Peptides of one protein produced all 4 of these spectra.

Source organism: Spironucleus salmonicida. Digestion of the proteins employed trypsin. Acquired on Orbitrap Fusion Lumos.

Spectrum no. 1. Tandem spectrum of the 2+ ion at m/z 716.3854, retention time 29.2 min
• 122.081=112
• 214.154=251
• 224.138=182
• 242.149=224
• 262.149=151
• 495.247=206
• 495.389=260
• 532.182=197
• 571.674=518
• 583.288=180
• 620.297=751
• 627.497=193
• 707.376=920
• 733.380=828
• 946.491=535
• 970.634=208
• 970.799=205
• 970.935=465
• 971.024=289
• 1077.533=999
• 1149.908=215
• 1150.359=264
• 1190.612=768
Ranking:
* QLIMNVIGTAESR (0.99)
Fragment assignments: a2 = 214.154; b2-H2O = 224.138; b2 = 242.149; y2 = 262.149; b5-NH3 = 583.288; y6 = 620.297; p-H2O++ = 707.376; y7 = 733.380; y9 = 946.491; y10 = 1077.533; y11 = 1190.612

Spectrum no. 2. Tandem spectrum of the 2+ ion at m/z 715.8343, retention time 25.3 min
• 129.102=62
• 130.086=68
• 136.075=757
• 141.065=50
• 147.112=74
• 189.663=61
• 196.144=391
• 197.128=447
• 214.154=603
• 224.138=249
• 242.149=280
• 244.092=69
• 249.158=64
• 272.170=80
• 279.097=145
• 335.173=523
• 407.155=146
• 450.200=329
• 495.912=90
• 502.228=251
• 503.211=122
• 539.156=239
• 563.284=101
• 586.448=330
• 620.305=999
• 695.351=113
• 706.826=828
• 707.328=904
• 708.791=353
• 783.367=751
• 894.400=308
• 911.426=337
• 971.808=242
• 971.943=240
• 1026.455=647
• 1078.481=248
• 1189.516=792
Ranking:
* QLYDQYGLDGMK (0.99)
Fragment assignments: y1-H2O = 129.102; y1-NH3 = 130.086; imm(Y) = 136.075; y1 = 147.112; a2 = 214.154; b2-H2O = 224.138; b2 = 242.149; DQ internal = 244.092; YD internal = 279.097; y3 = 335.173; YDQ internal = 407.155; y4 = 450.200; b4-H2O = 502.228; b4-NH3 = 503.211; y5 = 563.284; y6 = 620.305; p-H2O++ = 706.826; p-H2O++ M+1 = 707.328; y7 = 783.367; y8-NH3 = 894.400; y8 = 911.426; y9 = 1026.455; b9-H2O = 1078.481; y10 = 1189.516

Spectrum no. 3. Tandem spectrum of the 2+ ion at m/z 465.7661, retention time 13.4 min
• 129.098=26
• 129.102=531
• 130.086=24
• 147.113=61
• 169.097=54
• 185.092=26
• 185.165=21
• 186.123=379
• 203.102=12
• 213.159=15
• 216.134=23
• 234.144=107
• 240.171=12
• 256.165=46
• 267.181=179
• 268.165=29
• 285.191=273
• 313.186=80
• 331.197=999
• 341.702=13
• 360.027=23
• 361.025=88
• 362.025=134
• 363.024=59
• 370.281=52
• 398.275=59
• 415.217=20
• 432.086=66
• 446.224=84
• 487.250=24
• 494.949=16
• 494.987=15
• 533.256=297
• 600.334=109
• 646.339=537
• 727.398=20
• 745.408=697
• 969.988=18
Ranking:
* GKVISDPSK (0.99)
Fragment assignments: y1-H2O = 129.102; y1-NH3 = 130.086; y1 = 147.113; b2-NH3 = 169.097; PS internal = 185.092; VI-CO internal = 185.165; b2 = 186.123; VI internal = 213.159; y2-H2O = 216.134; y2 = 234.144; b3-H2O = 267.181; b3-NH3 = 268.165; b3 = 285.191; y3-H2O = 313.186; y3 = 331.197; a4 = 370.281; b4 = 398.275; VISD internal = 415.217; y4 = 446.224; y5 = 533.256; b6 = 600.334; y6 = 646.339; y7-H2O = 727.398; y7 = 745.408

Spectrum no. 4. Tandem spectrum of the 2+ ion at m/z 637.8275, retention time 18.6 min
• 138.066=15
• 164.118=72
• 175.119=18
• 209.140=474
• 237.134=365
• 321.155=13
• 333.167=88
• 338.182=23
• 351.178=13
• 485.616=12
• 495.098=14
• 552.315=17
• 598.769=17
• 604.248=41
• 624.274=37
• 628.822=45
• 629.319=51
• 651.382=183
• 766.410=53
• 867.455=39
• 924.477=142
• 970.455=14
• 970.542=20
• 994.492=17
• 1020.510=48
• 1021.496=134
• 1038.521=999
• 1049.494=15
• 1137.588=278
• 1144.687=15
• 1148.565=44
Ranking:
* HVNGTDVTIYR (0.99)
Fragment assignments: y1 = 175.119; a2 = 209.140; b2 = 237.134; y2-NH3 = 321.155; b3-H2O = 333.167; y2 = 338.182; b3 = 351.178; y4 = 552.315; b6 = 624.274; p-H2O++ = 628.822; p-NH3++ = 629.319; y5 = 651.382; y6 = 766.410; y7 = 867.455; y8 = 924.477; y9-H2O = 1020.510; y9-NH3 = 1021.496; y9 = 1038.521; y10 = 1137.588

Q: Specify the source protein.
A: Chaperone protein DnaJ (SS50377_18571, V6LF16).

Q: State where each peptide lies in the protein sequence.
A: QLYDQYGLDGMK (61-72), GKVISDPSK (182-190), HVNGTDVTIYR (278-288), QLIMNVIGTAESR (337-349).

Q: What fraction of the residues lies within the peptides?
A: Out of 408 residues, 45; that is 11%.